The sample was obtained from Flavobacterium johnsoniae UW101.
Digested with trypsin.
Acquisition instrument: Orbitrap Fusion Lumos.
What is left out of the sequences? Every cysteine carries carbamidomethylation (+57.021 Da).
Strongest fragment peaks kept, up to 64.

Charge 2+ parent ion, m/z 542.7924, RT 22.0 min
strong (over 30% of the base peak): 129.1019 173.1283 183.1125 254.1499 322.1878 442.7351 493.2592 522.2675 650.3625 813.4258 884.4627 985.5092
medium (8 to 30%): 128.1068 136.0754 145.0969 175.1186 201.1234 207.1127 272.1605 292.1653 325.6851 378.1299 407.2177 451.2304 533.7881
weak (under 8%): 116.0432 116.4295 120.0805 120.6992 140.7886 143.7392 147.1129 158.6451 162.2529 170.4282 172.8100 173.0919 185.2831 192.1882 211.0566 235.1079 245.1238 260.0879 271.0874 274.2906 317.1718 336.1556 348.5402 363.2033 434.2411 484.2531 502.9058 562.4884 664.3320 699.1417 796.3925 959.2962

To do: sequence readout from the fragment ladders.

For the precursor at m/z 542.7924 in charge state 2+, the neutral mass is 1083.570 Da.

Reading the y ions from the C-terminus, with water plus a proton (19.018) as the start:
y1 175.1186: +156.1008 = R
y2 322.1878: +147.0692 = F
y3 451.2304: +129.0426 = E
y4 522.2675: +71.0371 = A
y5 650.3625: +128.0950 = K
y6 813.4258: +163.0633 = Y
y7 884.4627: +71.0369 = A
y8 985.5092: +101.0465 = T
Subtract the last y ion from the whole peptide (MH+): 99.07 = V

b series, N-terminal residue first, counted from a proton (1.007):
b2 201.1234: +200.1161 = possibly L/I + S, or T + V
b3 272.1605: +71.0371 = A

The peptide matched here is VTAYKAEFR; its mass is calculated as 1083.571 Da.

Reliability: 99%
Ions assigned:
m/z 120.0805: imm(F)
m/z 136.0754: imm(Y)
m/z 145.0969: internal TA-28
m/z 173.0919: internal TA
m/z 173.1283: a2
m/z 175.1186: y1
m/z 183.1125: b2-18
m/z 201.1234: b2
m/z 207.1127: internal AY-28
m/z 235.1079: internal AY
m/z 254.1499: b3-18
m/z 272.1605: b3
m/z 292.1653: internal YK
m/z 317.1718: y5-17^2
m/z 322.1878: y2
m/z 325.6851: y5^2
m/z 336.1556: internal TAY
m/z 363.2033: internal AYK
m/z 407.2177: y6^2
m/z 434.2411: internal AYKA
m/z 442.7351: y7^2
m/z 451.2304: y3
m/z 484.2531: y8-18^2
m/z 493.2592: y8^2
m/z 522.2675: y4
m/z 533.7881: parent-18^2
m/z 650.3625: y5
m/z 796.3925: y6-17
m/z 813.4258: y6
m/z 884.4627: y7
m/z 985.5092: y8